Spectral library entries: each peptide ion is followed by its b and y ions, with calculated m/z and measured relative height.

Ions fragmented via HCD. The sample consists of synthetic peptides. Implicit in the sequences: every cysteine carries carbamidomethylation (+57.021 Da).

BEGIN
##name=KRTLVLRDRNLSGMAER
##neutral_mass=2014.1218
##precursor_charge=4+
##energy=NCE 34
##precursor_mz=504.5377
peak_mz  rel_int  ion
175.1190  100.00  y1
304.1616  12.30  y2
375.1987  19.85  y3
380.2438  8.78  b9(3+)
418.2581  11.67  b10(3+)
506.2391  5.34  y4
517.2640  11.15  y9(2+)
547.6508  8.44  b14(3+)
563.2606  36.42  y5
571.3298  15.88  b15(3+)
574.7775  11.25  y10(2+)
577.6492  13.01  y15(3+)
614.3440  37.42  b16(3+)
650.2927  23.88  y6
END

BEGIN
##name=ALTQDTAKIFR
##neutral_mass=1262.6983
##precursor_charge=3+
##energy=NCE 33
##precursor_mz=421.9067
peak_mz  rel_int  ion
175.1190  49.07  y1
185.1284  34.64  b2
282.1868  7.98  y4(2+)
322.1874  25.24  y2
368.2292  16.20  y6(2+)
425.7427  19.02  y7(2+)
435.2714  28.12  y3
489.7720  19.74  y8(2+)
540.2958  100.00  y9(2+)
563.3664  28.44  y4
596.8379  6.24  y10(2+)
634.4035  19.20  y5
735.4512  36.50  y6
850.4781  73.10  y7
978.5367  6.96  y8
END

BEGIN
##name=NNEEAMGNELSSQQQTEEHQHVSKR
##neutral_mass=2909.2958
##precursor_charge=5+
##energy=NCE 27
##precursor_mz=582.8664
peak_mz  rel_int  ion
175.1190  5.61  y1
229.0931  13.01  b2
358.1357  7.60  b3
377.7196  2.55  y6(2+)
390.2459  4.99  y3
417.5461  2.40  y10(3+)
446.2490  6.78  y7(2+)
460.2322  2.75  y11(3+)
487.1783  15.37  b4
489.3144  3.11  y4
502.9185  5.08  y12(3+)
510.7703  6.09  y8(2+)
545.6046  15.67  y13(3+)
558.2155  35.52  b5
574.6153  43.97  y14(3+)
575.2916  28.54  y9(2+)
603.6260  100.00  y15(3+)
625.8154  45.78  y10(2+)
641.3207  43.21  y16(3+)
684.3349  5.59  y17(3+)
689.2559  12.13  b6
689.8447  32.54  y11(2+)
722.3492  2.69  y18(3+)
741.3563  5.85  y19(3+)
753.8740  37.84  y12(2+)
817.9033  13.99  y13(2+)
860.3203  7.24  b8
861.4193  15.73  y14(2+)
904.9354  25.95  y15(2+)
961.4774  4.92  y16(2+)
989.3629  15.11  b9
END

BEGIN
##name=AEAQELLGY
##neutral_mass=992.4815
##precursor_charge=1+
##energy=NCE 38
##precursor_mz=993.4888
peak_mz  rel_int  ion
182.0812  5.27  y1
201.0870  100.00  b2
239.1026  8.37  y2
272.1241  37.99  b3
352.1867  2.77  y3
400.1827  23.33  b4
465.2708  1.22  y4
529.2253  25.34  b5
642.3093  3.90  b6
END

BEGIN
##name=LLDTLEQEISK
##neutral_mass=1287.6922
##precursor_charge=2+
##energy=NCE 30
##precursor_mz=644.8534
peak_mz  rel_int  ion
147.1128  14.25  y1
227.1754  47.41  b2
234.1448  17.66  y2
342.2024  18.62  b3
347.2289  7.37  y3
443.2500  10.20  b4
476.2715  7.50  y4
588.3113  7.09  y10(2+)
604.3301  16.05  y5
733.3727  36.11  y6
846.4567  20.98  y7
942.4778  4.86  b8
947.5044  27.27  y8
1062.5314  100.00  y9
1175.6154  10.93  y10
END

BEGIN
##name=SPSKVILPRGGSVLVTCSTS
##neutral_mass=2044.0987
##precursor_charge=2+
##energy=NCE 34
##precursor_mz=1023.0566
peak_mz  rel_int  ion
185.0921  76.61  b2
272.1241  30.47  b3
400.2191  64.75  b4
499.2875  100.00  b5
612.3715  42.46  b6
639.8801  38.11  b13(2+)
696.4221  71.78  b14(2+)
725.4556  43.02  b7
745.9563  39.01  b15(2+)
1320.6576  91.46  y13
1433.7417  71.29  y14
1546.8258  63.48  y15
END

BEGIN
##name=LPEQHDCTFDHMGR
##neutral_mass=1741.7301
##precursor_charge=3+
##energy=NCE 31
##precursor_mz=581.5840
peak_mz  rel_int  ion
175.1190  12.44  y1
211.1441  13.18  b2
232.1404  18.10  y2
250.6236  26.78  y4(2+)
308.1370  10.71  y5(2+)
340.1867  5.35  b3
363.1809  30.44  y3
381.6712  7.45  y6(2+)
432.1951  3.91  y7(2+)
468.2453  3.98  b4
491.2084  2.59  b8(2+)
500.2398  71.88  y4
512.2104  15.28  y8(2+)
569.7239  18.46  y9(2+)
615.2668  40.81  y5
638.2533  64.57  y10(2+)
690.7855  1.93  b11(2+)
702.2826  24.62  y11(2+)
720.3311  3.70  b6
762.3351  25.67  y6
766.8039  41.41  y12(2+)
815.3303  100.00  y13(2+)
863.3829  14.80  y7
880.3618  2.15  b7
1023.4135  20.96  y8
1138.4404  26.92  y9
1243.5048  4.67  b10
1275.4994  8.52  y10
1403.5580  1.89  y11
END

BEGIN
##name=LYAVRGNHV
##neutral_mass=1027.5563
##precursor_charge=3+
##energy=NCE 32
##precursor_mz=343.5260
peak_mz  rel_int  ion
118.0863  72.12  y1
255.1452  85.35  y2
277.1547  15.97  b2
341.1932  20.91  y6(2+)
376.7117  100.00  y7(2+)
426.2096  16.04  y4
458.2434  64.89  y8(2+)
582.3107  52.34  y5
681.3791  74.85  y6
752.4162  99.17  y7
END

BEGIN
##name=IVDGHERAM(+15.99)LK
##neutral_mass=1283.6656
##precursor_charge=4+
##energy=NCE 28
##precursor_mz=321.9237
peak_mz  rel_int  ion
147.1128  20.51  y1
213.1598  0.88  b2
260.1969  9.76  y2
300.8289  6.74  y7(3+)
319.8360  7.28  y8(3+)
358.1783  9.63  y9(3+)
382.2102  8.26  y6(2+)
391.2011  3.78  y10(3+)
407.2323  1.02  y3
450.7396  17.47  y7(2+)
478.2694  2.37  y4
479.2504  63.28  y8(2+)
536.7639  100.00  y9(2+)
634.3705  3.19  y5
763.4131  8.78  y6
END

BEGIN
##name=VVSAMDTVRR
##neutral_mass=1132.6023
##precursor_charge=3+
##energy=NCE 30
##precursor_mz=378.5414
peak_mz  rel_int  ion
175.1190  24.34  y1
199.1441  8.46  b2
266.1717  27.59  y4(2+)
323.6852  3.20  y5(2+)
331.2201  0.89  y2
389.2054  8.22  y6(2+)
424.7240  10.38  y7(2+)
468.2400  100.00  y8(2+)
488.2537  1.93  b5
517.7742  29.00  y9(2+)
531.3362  2.77  y4
646.3631  3.99  y5
777.4036  2.29  y6
END